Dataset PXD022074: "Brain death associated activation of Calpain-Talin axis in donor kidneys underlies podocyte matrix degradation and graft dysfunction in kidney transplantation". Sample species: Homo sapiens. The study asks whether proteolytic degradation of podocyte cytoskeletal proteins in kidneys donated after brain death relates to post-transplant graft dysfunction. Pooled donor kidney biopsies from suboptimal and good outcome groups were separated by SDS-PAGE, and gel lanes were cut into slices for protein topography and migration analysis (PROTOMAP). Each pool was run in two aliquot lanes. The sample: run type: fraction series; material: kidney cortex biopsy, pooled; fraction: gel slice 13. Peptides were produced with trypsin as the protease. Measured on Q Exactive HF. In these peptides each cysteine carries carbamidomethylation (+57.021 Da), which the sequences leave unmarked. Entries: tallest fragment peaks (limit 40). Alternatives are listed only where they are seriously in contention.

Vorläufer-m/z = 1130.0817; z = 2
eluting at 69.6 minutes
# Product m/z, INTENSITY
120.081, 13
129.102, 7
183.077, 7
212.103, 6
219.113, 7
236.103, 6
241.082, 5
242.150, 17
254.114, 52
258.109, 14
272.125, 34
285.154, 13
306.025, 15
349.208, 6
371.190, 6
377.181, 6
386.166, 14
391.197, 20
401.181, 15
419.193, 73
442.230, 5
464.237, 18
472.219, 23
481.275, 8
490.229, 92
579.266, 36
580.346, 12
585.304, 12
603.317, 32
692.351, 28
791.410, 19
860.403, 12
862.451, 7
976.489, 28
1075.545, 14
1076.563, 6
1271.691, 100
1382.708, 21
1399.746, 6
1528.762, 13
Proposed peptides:
1. (ac)-ASAFALQEQPVVNAVIDDTTK (85%)
Modified residues: acetylation on the N-terminus; Elemental formula: C99H159N25O35; Error: +2.6 ppm; Bonds covered: 15 of 20; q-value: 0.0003; Source protein: Dihydrolipoyllysine-residue succinyltransferase component of 2-oxoglutarate dehydrogenase complex, mitochondrial (DLST, P36957)
Fragment annotation: 120.081 imm. F, 129.102 y1-H2O+, 183.077 b2-H2O+, 219.113 int(AF), 242.150 int(LQ), 254.114 b3-H2O+, 258.109 int(QE), 272.125 b3+, 285.154 int(VNA), 349.208 y3+, 371.190 int(LQE), 377.181 int(SAFA), 386.166 int(QEQ), 391.197 a4+, 401.181 b4-H2O+, 419.193 b4+, 442.230 int(ALQE), 464.237 y4+, 472.219 b5-H2O+, 481.275 int(PVVNA), 490.229 b5+, 579.266 y5+, 580.346 int(PVVNAV), 585.304 b6-H2O+, 603.317 b6+, 692.351 y6+, 791.410 y7+, 860.403 b8+, 862.451 y8+, 976.489 y9+, 1075.545 y10+, 1271.691 y12+, 1382.708 y13-NH3+, 1399.746 y13+, 1528.762 y14+